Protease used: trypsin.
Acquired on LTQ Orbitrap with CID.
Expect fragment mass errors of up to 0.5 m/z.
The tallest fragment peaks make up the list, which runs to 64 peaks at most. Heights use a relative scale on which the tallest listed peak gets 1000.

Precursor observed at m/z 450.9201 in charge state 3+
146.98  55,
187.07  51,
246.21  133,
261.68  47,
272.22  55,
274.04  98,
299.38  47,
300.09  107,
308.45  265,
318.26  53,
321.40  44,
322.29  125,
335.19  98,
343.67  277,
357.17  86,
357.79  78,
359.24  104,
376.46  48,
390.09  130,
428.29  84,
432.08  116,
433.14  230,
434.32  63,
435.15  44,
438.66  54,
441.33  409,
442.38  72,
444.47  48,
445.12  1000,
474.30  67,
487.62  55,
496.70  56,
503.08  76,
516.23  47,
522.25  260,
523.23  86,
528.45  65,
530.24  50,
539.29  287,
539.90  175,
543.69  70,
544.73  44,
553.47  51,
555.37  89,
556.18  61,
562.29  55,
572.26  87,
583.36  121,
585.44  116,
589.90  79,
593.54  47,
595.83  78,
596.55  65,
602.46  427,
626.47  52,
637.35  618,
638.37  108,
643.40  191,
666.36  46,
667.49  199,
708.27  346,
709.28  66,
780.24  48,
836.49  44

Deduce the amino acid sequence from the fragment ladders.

Taking the precursor at m/z 450.9201 with its charge of 3+, we get a neutral mass of 1349.738 Da.

y series from the C-terminal end, starting value H2O + H+ (19.018):
y1 146.98: +127.96 = K/Q
y2 246.21: +99.23 = V
y3 359.24: +113.03 = L/I
y4 522.25: +163.01 = Y
y5 637.35: +115.10 = D
y6 708.27: +70.92 = A
y(n) 836.49: +128.22 = possibly K/Q, or A + G (order not shown)
Subtracting the last y ion from MH+: 514.26 = a gap of unknown composition

From the N-terminus, the b series, with one proton (1.007) as its origin:
b2 274.04: +273.03 = possibly C(+57.02) + L/I, or S + W (order not shown)
b(n) 572.26: +298.22 = a gap of unknown composition
b(n) 643.40: +71.14 = A

Between the cleavages of b 274.04 and y 836.49, by the precursor mass: 241.22 = possibly K/Q + L/I (order not shown)
Between the cleavages of b 572.26 and y 836.49, by the precursor mass: 57.00 = G

Together the steps give [273.03][241.22]GAADYLV(K/Q), with each open stretch written as its mass. Any L could be I.

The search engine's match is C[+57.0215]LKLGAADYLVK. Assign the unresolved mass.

C[+57.0215]L accounts for the 273.03 gap (calc. 273.115).
KL accounts for the 241.22 gap (calc. 241.179).
Calculated mass 1349.738 Da; observed 1349.738 Da.

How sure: 0.99
Assignments: 146.98 is y1, 246.21 is y2, 274.04 is b2, 322.29 is b6++, 357.79 is b7++, 359.24 is y3, 390.09 is y7++, 445.12 is precursor-H2O+++, 496.70 is b9++, 522.25 is y4, 523.23 is y4 M+1, 539.29 is y10++, 553.47 is b10++, 555.37 is b5-NH3, 572.26 is b5, 595.83 is y11++, 602.46 is b11++, 637.35 is y5, 638.37 is y5 M+1, 643.40 is b6, 708.27 is y6, 709.28 is y6 M+1, 836.49 is y8